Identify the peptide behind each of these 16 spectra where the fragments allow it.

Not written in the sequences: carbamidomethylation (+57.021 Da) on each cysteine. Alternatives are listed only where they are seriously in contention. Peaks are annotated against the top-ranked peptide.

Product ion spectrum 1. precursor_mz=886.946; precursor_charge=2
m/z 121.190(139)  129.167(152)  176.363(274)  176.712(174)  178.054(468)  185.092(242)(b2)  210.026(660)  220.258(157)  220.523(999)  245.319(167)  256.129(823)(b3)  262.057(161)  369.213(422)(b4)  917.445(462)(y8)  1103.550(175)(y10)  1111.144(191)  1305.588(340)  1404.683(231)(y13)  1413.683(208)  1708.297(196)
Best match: SPAIVSDSVPMKDAAER (fairly high, 90%)

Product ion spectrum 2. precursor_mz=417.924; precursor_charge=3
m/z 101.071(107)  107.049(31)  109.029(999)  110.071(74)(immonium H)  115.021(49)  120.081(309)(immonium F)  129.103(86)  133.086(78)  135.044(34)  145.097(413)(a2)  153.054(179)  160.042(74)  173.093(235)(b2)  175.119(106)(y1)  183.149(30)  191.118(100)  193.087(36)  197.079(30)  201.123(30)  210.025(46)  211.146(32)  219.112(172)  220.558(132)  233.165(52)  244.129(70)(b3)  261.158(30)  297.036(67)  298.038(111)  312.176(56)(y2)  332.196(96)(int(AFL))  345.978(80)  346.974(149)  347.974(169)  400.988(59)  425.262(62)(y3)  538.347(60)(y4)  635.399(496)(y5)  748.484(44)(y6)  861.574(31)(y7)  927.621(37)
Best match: TAAFLLPLLHR (high, 99%)

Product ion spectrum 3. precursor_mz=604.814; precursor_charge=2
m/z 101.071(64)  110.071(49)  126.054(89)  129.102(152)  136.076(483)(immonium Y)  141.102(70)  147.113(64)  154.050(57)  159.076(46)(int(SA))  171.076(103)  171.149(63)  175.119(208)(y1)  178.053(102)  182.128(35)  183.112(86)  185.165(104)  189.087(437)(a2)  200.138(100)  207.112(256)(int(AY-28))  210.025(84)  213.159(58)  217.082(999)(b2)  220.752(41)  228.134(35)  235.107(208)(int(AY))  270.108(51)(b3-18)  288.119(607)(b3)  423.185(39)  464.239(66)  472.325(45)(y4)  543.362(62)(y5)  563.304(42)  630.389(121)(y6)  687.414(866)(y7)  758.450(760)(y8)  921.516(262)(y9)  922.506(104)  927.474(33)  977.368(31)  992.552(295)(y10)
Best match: SEAYAGSAAIIR (fairly high, 90%)

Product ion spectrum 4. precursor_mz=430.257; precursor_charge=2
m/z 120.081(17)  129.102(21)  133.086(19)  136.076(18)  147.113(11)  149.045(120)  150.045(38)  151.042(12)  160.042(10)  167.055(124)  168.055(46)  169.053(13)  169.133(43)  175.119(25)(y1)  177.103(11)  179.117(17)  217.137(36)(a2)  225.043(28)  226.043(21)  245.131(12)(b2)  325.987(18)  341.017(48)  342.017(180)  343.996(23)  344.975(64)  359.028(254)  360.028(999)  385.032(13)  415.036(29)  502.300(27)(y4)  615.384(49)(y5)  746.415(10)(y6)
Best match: LMIVVER (fairly high, 90%)

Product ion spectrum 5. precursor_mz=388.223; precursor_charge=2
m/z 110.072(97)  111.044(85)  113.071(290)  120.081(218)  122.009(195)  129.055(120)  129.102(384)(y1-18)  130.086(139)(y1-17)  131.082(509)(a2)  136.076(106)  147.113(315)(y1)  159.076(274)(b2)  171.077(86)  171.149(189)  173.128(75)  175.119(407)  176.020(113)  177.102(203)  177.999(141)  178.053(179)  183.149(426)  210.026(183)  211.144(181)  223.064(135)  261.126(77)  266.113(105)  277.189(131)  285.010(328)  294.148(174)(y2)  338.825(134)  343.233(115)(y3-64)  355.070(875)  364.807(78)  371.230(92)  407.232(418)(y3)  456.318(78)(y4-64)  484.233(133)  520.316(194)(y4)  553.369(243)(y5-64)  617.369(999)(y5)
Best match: GTPILM[+15.9949]K (high, 99%)

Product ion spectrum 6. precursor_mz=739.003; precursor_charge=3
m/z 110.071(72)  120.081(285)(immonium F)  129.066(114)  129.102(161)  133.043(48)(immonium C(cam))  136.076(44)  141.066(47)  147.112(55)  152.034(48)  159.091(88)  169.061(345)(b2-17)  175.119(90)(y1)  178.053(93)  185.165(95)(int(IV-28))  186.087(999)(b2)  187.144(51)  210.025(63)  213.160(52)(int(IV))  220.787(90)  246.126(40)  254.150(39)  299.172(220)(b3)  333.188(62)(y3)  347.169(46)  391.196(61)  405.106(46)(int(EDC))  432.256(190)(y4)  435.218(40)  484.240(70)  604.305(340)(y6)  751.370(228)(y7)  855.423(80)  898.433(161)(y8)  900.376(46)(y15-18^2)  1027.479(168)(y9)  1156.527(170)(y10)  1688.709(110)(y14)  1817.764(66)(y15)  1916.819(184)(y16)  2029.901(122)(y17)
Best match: GQIVEDCEKEEFFGDVSAR (high, 99%)

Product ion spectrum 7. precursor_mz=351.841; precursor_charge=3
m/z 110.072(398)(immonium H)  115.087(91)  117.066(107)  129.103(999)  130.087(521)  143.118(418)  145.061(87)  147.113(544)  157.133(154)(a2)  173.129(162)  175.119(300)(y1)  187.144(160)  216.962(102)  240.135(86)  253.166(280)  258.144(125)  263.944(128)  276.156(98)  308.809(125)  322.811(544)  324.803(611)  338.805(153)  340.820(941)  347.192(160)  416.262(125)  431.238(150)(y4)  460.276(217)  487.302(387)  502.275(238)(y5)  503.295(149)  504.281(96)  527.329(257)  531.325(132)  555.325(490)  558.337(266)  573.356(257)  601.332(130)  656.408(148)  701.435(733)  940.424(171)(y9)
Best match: LADDHANAAR (fairly high, 90%)

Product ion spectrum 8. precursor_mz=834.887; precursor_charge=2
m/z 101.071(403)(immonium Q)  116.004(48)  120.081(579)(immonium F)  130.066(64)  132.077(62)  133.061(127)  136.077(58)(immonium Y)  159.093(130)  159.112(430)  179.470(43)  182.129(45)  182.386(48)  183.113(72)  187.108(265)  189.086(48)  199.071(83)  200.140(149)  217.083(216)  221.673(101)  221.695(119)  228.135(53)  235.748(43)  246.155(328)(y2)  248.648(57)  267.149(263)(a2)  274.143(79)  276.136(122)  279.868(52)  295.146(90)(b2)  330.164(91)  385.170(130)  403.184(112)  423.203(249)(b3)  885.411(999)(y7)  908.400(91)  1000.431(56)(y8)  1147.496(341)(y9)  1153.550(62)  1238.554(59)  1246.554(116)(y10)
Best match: FFQVFDPTYYDAR (high, 99%)

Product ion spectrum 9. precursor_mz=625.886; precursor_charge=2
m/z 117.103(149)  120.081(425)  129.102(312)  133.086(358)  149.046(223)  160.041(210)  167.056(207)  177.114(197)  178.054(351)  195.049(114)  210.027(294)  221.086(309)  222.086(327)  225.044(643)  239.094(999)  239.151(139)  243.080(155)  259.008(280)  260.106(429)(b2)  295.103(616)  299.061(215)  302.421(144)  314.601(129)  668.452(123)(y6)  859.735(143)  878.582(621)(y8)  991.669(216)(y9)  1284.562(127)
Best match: VCLPLGLLLPR (fairly high, 90%)

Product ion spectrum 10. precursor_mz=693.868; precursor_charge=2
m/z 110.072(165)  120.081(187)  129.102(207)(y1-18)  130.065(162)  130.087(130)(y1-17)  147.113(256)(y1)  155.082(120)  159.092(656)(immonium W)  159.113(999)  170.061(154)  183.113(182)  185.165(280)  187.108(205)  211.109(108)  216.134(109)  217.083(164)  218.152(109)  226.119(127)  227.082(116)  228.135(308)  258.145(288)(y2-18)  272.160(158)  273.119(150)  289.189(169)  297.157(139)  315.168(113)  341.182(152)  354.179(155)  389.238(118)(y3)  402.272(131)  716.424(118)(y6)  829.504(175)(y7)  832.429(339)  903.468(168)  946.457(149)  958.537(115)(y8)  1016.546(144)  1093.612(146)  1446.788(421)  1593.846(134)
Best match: WGNAEIVEVLEK (fairly high, 90%)

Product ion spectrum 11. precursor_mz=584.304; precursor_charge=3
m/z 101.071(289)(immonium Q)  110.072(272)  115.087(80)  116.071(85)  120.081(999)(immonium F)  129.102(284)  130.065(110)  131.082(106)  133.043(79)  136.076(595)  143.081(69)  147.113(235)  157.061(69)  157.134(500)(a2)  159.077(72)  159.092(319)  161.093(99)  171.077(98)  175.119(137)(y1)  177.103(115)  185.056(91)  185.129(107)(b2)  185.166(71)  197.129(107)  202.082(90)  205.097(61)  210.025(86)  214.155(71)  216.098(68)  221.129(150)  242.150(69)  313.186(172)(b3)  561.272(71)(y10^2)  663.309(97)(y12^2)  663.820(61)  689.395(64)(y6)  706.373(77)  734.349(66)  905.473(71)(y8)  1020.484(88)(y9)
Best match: AIQLGFTDSESLDKAR (high, 99%)

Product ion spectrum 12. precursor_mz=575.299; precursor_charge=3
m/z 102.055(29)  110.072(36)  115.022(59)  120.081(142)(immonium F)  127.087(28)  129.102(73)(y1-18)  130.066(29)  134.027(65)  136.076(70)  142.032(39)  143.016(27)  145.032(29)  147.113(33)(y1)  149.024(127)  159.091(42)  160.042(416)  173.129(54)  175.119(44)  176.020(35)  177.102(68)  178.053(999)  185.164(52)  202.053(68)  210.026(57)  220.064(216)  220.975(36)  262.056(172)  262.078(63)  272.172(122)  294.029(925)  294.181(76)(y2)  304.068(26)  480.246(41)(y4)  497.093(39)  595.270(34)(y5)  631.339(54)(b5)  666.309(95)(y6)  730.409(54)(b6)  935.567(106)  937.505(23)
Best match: VMRPFVAGSIADADFK (fairly high, 90%)

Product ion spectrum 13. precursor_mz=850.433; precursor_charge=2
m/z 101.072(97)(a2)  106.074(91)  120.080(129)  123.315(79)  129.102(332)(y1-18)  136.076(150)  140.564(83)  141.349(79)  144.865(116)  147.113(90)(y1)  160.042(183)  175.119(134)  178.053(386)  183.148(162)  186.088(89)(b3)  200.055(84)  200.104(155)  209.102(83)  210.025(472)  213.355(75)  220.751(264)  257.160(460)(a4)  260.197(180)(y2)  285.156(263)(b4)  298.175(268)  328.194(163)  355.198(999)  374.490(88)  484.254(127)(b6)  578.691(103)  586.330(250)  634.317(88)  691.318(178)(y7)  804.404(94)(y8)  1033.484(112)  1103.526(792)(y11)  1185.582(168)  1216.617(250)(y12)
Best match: AGGVAQIANNLGSDGDIK (fairly high, 90%)

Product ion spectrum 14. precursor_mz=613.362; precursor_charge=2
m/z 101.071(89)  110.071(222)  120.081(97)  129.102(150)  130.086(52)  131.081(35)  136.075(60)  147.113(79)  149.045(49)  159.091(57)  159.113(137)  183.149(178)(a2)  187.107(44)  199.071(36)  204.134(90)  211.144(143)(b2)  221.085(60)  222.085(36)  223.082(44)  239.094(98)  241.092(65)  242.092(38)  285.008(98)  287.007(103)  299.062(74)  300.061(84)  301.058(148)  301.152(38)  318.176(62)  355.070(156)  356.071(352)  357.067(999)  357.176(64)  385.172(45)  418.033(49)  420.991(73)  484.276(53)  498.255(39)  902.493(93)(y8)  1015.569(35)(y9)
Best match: LPLTIEAALER (low, 60%); else LPLLGEKQEAK (very low, 10%); else another sequence or form (very low, 30%)
More than one peptide fits the precursor and some of the fragments.

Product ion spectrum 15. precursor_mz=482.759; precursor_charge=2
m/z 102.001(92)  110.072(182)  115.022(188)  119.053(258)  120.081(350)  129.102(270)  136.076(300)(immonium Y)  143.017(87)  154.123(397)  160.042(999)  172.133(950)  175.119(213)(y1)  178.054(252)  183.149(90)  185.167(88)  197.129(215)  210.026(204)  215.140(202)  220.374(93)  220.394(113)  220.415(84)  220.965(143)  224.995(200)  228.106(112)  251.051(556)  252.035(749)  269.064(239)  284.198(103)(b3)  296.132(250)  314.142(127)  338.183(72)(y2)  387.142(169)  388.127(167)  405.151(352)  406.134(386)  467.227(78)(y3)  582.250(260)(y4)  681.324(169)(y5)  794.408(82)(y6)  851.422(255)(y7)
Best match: LGLVDEYR (high, 99%)

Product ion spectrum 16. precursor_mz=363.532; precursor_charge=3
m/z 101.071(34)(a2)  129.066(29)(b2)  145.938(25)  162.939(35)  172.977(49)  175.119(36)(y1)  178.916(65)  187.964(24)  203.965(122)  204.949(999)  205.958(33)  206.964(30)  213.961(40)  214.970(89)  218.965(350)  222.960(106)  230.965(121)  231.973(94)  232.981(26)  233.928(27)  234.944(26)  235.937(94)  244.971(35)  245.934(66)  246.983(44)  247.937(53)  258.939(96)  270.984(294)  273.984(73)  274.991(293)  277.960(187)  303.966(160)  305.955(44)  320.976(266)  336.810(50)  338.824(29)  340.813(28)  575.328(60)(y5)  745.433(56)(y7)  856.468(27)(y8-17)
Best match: AGSQGLSANKR (fairly high, 90%)

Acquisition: Digested with trypsin. These spectra were measured on Orbitrap Fusion. Fragments with a clear isotope pattern were recalculated as singly charged ions.